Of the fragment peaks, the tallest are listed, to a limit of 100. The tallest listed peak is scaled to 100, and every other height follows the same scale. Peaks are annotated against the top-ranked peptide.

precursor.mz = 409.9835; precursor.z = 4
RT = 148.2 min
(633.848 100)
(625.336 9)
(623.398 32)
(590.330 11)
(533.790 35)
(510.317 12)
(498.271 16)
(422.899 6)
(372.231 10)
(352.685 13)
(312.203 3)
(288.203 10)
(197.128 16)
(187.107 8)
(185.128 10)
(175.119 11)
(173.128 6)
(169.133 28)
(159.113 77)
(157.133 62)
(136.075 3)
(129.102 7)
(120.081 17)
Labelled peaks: 175.119 y1 +R, 288.203 y2 +L, 372.231 y6 2+, 498.271 y8 2+ +HD, 533.790 y9 2+ +A, 590.330 y10 2+ +L, 633.848 y11 2+ +S, 422.899 y11 3+, 185.128 b2 +AL, 625.336 y11-NH3 2+, 157.133 a2, 159.113 int. SV-CO, 187.107 int. SV
Rank 1: ALSVSLAHDVAERLR, very high
Formula: C70H121N23O22
Intensity explained: 73%
Bonds covered: 8 of 14
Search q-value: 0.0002
Protein's organism: Pseudomonas putida
Precursor neutral mass: 1635.905 Da

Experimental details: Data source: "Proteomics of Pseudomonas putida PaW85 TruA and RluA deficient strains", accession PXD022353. In terms of species, the sample is from Pseudomonas putida KT2440. The study asks how loss of the tRNA pseudouridine synthases TruA or RluA changes the proteome of Pseudomonas putida, in relation to an elevated mutation frequency. Wild-type, truA deletion and rluA deletion strains were grown in three independent cultures each to mid-log phase and compared by label-free whole-cell proteomics. Experimental condition: strain: PaW85 (KT2440 isogenic); material: whole cells; genotype: wild type; medium: M9 glucose + casamino acids; time: mid-log phase. Enzyme: trypsin. Recorded on LTQ Orbitrap XL.